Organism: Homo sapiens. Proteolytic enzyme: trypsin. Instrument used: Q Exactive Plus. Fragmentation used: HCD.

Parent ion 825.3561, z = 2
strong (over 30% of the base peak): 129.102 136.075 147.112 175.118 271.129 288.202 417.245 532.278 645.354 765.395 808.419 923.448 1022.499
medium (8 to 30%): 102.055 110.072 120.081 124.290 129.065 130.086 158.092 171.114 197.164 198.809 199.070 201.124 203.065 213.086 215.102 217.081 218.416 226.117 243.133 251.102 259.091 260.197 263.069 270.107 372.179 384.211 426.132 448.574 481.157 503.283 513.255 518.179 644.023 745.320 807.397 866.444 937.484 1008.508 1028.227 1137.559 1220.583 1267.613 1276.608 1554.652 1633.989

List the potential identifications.
SDYDM[Oxidation]VDYLN[Deamidated]ELR (prob. 99%)

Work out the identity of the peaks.
102.055: immonium E | 136.075: immonium Y | 158.092: y1-NH3 | 175.118: y1 | 203.065: b2 | 215.102: int VD | 243.133: int EL | 263.069: int DM[Oxidation] | 288.202: y2 | 417.245: y3 | 426.132: int YDM[Oxidation] | 481.157: b4 | 532.278: y4 | 645.354: y5 | 808.419: y6 | 923.448: y7 | 1220.583: y10-CH4SO

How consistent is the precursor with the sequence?
Using the theoretical m/z of 825.3536, one obtains an error of +3.0 ppm.